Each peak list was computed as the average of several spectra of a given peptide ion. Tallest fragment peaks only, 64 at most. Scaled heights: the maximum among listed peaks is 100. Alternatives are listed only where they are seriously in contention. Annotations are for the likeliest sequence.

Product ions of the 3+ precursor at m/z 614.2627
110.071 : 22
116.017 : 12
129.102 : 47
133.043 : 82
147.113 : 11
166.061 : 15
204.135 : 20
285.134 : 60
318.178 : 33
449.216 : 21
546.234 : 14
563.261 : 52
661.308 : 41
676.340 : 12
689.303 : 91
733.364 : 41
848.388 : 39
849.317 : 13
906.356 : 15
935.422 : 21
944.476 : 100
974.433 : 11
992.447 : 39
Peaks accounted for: {"y1+ +K": 147.113, "y2+ +G": 204.135, "y3+ +N": 318.178, "y4+ +M": 449.216, "y5+ +N": 563.261, "y6+ +L": 676.340, "y7+ +G": 733.364, "y8+ +D": 848.388, "y9+ +S": 935.422, "y10+ +G": 992.447, "b6+": 689.303, "b8+ +C[Carbamidomethyl]G": 906.356, "y1-H2O+": 129.102, "y5-NH3+": 546.234, "y10-H2O+": 974.433, "a6+": 661.308, "C(cam) immonium": 133.043}
Possible identities:
* SC[Carbamidomethyl]REGVC[Carbamidomethyl]GSDGLNMNGK (99%)
Modifications: carbamidomethylation on C2 and carbamidomethylation on C7; Calculated mass: 1839.7662 Da; Matched intensity: 73%; Protein: Succinate dehydrogenase iron-sulfur subunit (sdhB, P07014); Position in protein: 54-70; Species: Escherichia coli; Stretches of unproven order: S1-V6

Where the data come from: The sample under study is from Escherichia coli. The experiment used HCD for fragmentation.